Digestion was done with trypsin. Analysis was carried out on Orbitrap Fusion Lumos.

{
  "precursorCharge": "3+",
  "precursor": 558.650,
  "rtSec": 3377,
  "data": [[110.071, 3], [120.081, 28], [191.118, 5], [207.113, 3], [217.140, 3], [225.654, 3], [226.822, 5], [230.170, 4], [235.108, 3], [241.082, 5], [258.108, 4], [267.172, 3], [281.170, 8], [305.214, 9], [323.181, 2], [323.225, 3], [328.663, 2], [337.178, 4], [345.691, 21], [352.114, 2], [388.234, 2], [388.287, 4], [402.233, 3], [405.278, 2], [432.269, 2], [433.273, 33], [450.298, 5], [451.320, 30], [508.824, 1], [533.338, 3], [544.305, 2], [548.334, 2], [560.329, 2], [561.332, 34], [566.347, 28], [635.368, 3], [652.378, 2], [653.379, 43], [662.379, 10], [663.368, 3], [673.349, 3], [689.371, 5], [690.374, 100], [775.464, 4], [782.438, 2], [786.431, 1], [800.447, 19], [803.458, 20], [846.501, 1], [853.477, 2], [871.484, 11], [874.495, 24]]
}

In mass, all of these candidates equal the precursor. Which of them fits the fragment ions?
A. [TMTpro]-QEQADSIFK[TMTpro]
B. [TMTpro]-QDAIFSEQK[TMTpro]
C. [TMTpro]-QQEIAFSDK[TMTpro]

C
Series b and y, matched ions: 3 for A, 2 for B and 10 for C.

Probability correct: 99%
Explained peaks: y1+ = 451.32, y2+ = 566.35, y3+ = 653.38, y4+ = 800.45, y5+ = 871.48, b1+ = 433.27, b2+ = 561.33, b3+ = 690.37, b4+ = 803.46, b5+ = 874.50, y2-H2O+ = 548.33, y3-H2O+ = 635.37, y4-H2O+ = 782.44, y5-H2O+ = 853.48, b2-NH3+ = 544.31, b3-NH3+ = 673.35, b4-NH3+ = 786.43, a1+ = 405.28, a2+ = 533.34, a3+ = 662.38, a4+ = 775.46, a5+ = 846.50, FS-CO internal = 207.11, FS internal = 235.11, QE internal = 258.11, Imm-F = 120.08, tag ion = 305.21